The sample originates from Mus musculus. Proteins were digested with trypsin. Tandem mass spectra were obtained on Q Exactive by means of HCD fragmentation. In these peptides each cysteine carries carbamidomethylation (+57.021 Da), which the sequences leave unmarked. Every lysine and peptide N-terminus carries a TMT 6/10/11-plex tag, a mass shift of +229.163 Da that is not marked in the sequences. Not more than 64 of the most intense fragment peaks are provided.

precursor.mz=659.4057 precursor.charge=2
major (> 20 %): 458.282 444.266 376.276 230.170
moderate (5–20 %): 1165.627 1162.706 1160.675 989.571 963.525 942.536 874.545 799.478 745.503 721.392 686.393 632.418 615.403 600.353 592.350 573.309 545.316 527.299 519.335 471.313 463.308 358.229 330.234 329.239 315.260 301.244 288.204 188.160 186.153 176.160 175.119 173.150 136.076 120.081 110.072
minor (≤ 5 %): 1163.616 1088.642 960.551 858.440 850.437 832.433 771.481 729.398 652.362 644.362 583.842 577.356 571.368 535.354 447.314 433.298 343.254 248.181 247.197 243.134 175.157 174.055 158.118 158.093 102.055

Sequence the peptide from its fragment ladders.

Neutral mass 1316.797 Da (precursor m/z 659.4057, 2+).

We read the y series from the C-terminus, starting from water plus a proton (19.018):
y1 376.276: +357.258 = K(+229.16)
y2 519.335: +143.059 = E(+14.02)
y3 632.418: +113.083 = L/I
y4 745.503: +113.085 = L/I
y5 874.545: +129.042 = E
y6 989.571: +115.026 = D
MH+ exceeds the last y ion by 328.23, corresponding to V with the terminal +229.16

The b ladder begins at 1.007 (a proton) and is read from the N-terminus:
b1 329.239: +328.232 = V with the terminal +229.16
b2 444.266: +115.027 = D
b3 573.309: +129.043 = E
b4 686.393: +113.084 = L/I
b5 799.478: +113.085 = L/I
b6 942.536: +143.058 = E(+14.02)
MH+ minus water minus the last b ion: 357.26 = K(+229.16)

Peptide: VDELLE[+14.0157]K | calculated mass: 1316.796 Da. The mass differences alone cannot distinguish L from I.

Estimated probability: 0.90
Peak assignments:
mz,ion
102.055,E immonium
230.170,tag ion
301.244,a1
329.239,b1
376.276,y1
444.266,b2
519.335,y2
545.316,a3
573.309,b3
632.418,y3
686.393,b4
745.503,y4
771.481,a5
799.478,b5
874.545,y5
942.536,b6
989.571,y6